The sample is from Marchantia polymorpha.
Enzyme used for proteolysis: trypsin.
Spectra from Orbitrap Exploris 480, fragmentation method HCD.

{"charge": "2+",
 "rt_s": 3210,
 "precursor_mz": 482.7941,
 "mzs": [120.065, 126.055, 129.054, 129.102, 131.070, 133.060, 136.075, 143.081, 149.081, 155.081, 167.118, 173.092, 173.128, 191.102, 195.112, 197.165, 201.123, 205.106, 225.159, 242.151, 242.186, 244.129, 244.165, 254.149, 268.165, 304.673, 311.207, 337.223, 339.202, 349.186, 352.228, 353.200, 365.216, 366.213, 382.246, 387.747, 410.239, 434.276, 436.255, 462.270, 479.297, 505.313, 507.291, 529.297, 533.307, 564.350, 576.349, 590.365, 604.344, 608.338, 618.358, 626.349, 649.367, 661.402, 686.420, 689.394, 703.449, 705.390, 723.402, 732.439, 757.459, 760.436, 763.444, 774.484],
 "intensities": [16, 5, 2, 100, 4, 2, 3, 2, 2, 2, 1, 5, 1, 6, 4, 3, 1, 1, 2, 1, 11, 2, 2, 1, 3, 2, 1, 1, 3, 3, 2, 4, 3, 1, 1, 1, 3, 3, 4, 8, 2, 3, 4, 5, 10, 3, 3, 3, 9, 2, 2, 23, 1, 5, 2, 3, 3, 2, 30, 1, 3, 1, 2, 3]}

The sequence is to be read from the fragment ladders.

Precursor m/z 482.7941 at 2+ works out to 963.574 Da neutral mass.

y series, C-terminal residue first, counted from water plus a proton (19.018):
y1 120.065: +101.047 = T
y2 191.102: +71.037 = A
y? 529.297: +338.195 = an open gap
y? 626.349: +97.052 = P
y? 723.402: +97.053 = P
Gap from the last y ion to MH+: 241.18 = a gap that may be K + L/I (this step gives no order)

b ladder, starting at 1.007 for a proton, read from the N-terminus:
b2 242.186: +241.179 = a gap that may be K + L/I (this step gives no order)
b? 590.365: +348.179 = an open gap
b? 703.449: +113.084 = L/I
b? 774.484: +71.035 = A
Taking water and the last b ion from MH+ leaves 172.09 = a gap that may be A + T (this step gives no order)

Joining the ladders at b 590.365 and y 529.297: 154.07 = a gap that may be G + P (this step gives no order)

From these steps alone: [241.179]PP[154.07]LAAT. Any L could be I.

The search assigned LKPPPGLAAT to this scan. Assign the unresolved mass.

Gap 241.179 -> LK (241.179)
Gap 154.07 -> PG (154.074)
Total: 963.575 Da calculated, 963.574 Da from the precursor.

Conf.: high, 98%
Annotated peaks:
  120.065 y1
  173.092 y2-H2O
  191.102 y2
  225.159 b2-NH3
  242.151 int(GLA)
  242.186 b2
  244.129 y3-H2O
  268.165 int(PGL)
  339.202 int(PGLA)
  349.186 int(PPPG)
  352.228 b7^2
  365.216 int(PPGL)
  387.747 b8^2
  410.239 int(PGLAA)
  436.255 int(PPGLA)
  462.270 int(PPPGL)
  507.291 int(PPGLAA)
  529.297 y6
  533.307 int(PPPGLA)
  590.365 b6
  608.338 y7-H2O
  626.349 y7
  686.420 b7-NH3
  703.449 b7
  705.390 y8-H2O
  723.402 y8
  757.459 b8-NH3
  774.484 b8